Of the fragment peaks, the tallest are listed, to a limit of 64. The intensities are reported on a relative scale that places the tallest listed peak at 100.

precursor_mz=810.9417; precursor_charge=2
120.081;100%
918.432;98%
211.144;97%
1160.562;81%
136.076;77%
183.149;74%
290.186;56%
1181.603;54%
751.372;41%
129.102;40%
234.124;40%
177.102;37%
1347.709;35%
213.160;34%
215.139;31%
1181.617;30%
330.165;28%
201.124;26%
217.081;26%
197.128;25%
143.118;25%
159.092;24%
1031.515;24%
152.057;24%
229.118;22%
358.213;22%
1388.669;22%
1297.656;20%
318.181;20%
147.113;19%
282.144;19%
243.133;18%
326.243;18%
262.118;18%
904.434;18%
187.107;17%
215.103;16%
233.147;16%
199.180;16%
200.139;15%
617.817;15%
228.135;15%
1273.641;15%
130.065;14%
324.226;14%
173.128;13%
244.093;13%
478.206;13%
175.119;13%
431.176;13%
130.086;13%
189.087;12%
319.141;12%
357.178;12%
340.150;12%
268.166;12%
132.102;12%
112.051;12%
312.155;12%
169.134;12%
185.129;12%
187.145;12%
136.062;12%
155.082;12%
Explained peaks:
751.372 y(7)
1297.656 y(13)
211.144 b(2) +IP
324.226 b(3) +I
1347.709 b(13)
183.149 a(2)
268.166 internal GLP
357.178 internal NEI
358.213 internal PIF
478.206 internal PHNE
120.081 imm. F
Top hit: IPIFSAAGLPHNEIAA [35%]

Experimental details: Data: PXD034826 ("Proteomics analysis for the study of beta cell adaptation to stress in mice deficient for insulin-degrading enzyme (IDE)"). This one is from Mus musculus. Sample details: strain: NOD; material: pancreatic islets. Digestion enzyme: trypsin. Note that the instrument was timsTOF. Note that fragments of known charge are reported as if singly charged.